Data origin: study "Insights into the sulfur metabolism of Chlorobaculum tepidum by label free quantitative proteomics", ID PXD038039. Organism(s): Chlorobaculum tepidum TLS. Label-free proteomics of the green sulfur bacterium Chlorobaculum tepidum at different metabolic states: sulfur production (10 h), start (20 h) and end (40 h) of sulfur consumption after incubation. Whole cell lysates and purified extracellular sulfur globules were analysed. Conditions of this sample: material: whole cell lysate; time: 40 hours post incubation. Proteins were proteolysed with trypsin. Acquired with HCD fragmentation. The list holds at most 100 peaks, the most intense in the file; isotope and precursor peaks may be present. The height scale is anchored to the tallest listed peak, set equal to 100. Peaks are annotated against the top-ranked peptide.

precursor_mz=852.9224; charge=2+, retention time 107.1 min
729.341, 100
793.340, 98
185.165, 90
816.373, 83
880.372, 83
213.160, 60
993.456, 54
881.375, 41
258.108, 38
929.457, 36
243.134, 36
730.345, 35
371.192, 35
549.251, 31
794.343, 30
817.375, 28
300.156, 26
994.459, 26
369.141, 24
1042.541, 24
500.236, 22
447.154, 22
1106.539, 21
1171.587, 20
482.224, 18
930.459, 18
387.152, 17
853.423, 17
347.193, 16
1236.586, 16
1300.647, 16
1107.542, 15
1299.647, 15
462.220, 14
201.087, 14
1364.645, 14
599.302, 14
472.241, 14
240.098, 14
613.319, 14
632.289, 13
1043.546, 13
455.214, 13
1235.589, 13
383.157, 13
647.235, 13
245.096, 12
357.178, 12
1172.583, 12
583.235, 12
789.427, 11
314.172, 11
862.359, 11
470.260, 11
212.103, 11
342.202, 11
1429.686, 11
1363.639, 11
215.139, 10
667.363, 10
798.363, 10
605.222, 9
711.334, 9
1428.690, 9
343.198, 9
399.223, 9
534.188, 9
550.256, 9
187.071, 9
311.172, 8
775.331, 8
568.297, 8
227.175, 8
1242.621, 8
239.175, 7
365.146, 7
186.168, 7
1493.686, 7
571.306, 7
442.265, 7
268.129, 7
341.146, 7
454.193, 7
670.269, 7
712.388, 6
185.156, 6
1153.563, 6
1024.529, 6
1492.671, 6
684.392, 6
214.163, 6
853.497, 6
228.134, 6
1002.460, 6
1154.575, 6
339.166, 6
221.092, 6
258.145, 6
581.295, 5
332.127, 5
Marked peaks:
185.17	a2
186.17	a2 iso1
213.16	b2
214.16	b2 iso1
240.10	EGA-18 internal
258.11	EGA internal
258.15	y2-18
300.16	LEG internal
314.17	AEL internal
332.13	SPM[Oxidation] internal
342.20	b3
347.19	y3
371.19	LEGA internal
387.15	EGAE internal
399.22	b4
442.27	a5
447.15	PM[Oxidation]SD internal
462.22	y4
470.26	b5
549.25	y5
550.26	y5 iso1
571.31	a6
581.30	b6-18
599.30	b6
632.29	y6-64
647.24	PM[Oxidation]SDAE internal
684.39	a7
712.39	b7
729.34	y7-64
730.35	y7-64 iso1
775.33	y7-18
793.34	y7
794.34	y7 iso1
816.37	y8-64
817.38	y8-64 iso1
862.36	y8-18
880.37	y8
881.38	y8 iso1
929.46	y9-64
930.46	y9-64 iso1
993.46	y9
994.46	y9 iso1
1042.54	y10-64
1043.55	y10-64 iso1
1106.54	y10
1107.54	y10 iso1
1171.59	y11-64
1172.58	y11-64 iso1
1235.59	y11
1236.59	y11 iso1
1242.62	y12-64
1299.65	y13-64
1300.65	y13-64 iso1
1363.64	y13
1364.65	y13 iso1
1428.69	y14-64
1429.69	b14
1492.67	y14
1493.69	y14 iso1
Peptide: VLEGAELLSPM[Oxidation]SDAEK
Certainty: confident, 99%
Other contenders: none close
Mods: oxidation on M11
Elemental formula: C72H121N17O28S
Precursor mass error: +0.9 ppm
Matched intensity: 76%
Bond coverage: 12 of 15
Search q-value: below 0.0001
From protein: Chlorosome envelope protein X (csmX, Q8KEN5)
Protein's organism: Chlorobaculum tepidum
Order not fixed by the main ion series: V1-L2, P10-M11, E15-K16